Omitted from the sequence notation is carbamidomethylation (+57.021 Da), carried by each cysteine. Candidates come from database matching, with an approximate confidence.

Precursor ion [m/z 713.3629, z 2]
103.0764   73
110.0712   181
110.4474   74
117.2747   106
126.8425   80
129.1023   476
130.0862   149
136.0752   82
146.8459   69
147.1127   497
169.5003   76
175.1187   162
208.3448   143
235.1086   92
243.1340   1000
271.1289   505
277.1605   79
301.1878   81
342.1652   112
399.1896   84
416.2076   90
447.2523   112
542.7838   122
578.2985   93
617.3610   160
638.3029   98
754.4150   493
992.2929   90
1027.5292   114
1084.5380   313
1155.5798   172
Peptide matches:
  [Acetyl]-DLAGCIHGLSNVK (0.80)
Fragment annotation: Imm-H 110.07; y1-H2O+ 129.10; y1-NH3+ 130.09; y1+ 147.11; a2+ 243.13; b2+ 271.13; b3+ 342.17; b4+ 399.19; y4+ 447.25; y10++ 542.78; y11++ 578.30; y6+ 617.36; y7+ 754.42; y9+ 1027.53; y10+ 1084.54; y11+ 1155.58

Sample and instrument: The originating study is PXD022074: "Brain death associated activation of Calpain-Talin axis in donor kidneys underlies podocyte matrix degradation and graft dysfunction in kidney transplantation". Sample from Homo sapiens. The digest was prepared with trypsin. The instrument in this experiment was Q Exactive HF.